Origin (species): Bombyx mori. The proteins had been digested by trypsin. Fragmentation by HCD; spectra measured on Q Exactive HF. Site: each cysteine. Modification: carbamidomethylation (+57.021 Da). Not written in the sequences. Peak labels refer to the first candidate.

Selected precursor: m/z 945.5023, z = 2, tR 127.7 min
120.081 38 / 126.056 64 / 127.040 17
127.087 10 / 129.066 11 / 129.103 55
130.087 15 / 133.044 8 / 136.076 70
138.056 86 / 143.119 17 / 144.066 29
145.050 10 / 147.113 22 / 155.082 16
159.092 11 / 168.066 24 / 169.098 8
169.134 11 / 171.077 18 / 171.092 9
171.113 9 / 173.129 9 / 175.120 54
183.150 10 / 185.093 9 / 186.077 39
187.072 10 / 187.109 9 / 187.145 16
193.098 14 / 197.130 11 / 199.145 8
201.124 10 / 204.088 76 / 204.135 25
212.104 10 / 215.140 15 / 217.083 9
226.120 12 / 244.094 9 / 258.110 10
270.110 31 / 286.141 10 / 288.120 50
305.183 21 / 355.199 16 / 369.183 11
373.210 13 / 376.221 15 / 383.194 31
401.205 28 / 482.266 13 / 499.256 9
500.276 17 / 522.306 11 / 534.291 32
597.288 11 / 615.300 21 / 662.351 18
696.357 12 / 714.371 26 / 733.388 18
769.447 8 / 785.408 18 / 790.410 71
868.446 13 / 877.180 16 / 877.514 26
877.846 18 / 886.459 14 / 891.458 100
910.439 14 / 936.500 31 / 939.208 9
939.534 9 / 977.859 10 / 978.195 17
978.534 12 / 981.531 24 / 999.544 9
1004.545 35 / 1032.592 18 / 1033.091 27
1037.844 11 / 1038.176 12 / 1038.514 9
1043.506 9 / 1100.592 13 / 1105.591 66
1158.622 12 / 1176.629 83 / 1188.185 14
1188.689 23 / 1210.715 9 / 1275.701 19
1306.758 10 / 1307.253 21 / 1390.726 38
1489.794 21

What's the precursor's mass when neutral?
Subtract 1.00728 from the m/z and multiply the result by 2: 1888.990 Da.

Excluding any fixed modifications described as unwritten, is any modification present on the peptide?
Modifications to report: none.

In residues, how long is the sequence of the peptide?
A total of 20 residues.

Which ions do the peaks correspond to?
147.113 [y1], 204.135 [y2], 305.183 [y3], 376.221 [y4], 534.291 [y6], 662.351 [y7], 733.388 [y8], 790.410 [y9], 891.458 [y10], 1004.545 [y11], 1105.591 [y12], 1176.629 [y13], 1275.701 [y14], 1390.726 [y15], 1489.794 [y16], 187.072 [b2], 288.120 [b3], 401.205 [b4], 500.276 [b5], 615.300 [b6], 714.371 [b7], 785.408 [b8], 886.459 [b9], 999.544 [b10], 1100.592 [b11], 129.103 [y1-18], 130.087 [y1-17], 187.109 [y2-17], 1158.622 [y13-18], 270.110 [b3-18], 383.194 [b4-18], 482.266 [b5-18], 597.288 [b6-18], 696.357 [b7-18], 868.446 [b9-18], 981.531 [b10-18], 373.210 [a4], 936.500 [parent-18^2], 129.066 [internal-GA], 143.119 [internal-VA-28], 171.113 [internal-VA], 187.145 [internal-TI-28], 197.130 [internal-TI-18], 215.140 [internal-TI], 217.083 [internal-DT], 286.141 [internal-DVA]

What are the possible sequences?
ADTIVDVATLTGAQGTATGK (confidence 99%)

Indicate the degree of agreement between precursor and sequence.
The m/z should be 945.4944 in theory, so the error is +8.4 ppm.

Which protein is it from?
Cytosol aminopeptidase domain-containing protein (A0A8R2M479), residues 403 to 422 (other genes whose proteins hold it: 2).

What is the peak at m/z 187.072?
The m/z 187.072 peak is b2, meaning the first 2 residues (AD), charge 1+.

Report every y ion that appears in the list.
y1, y2, y3, y4, y6, y7, y8, y9, y10, y11, y12, y13, y14, y15 and y16.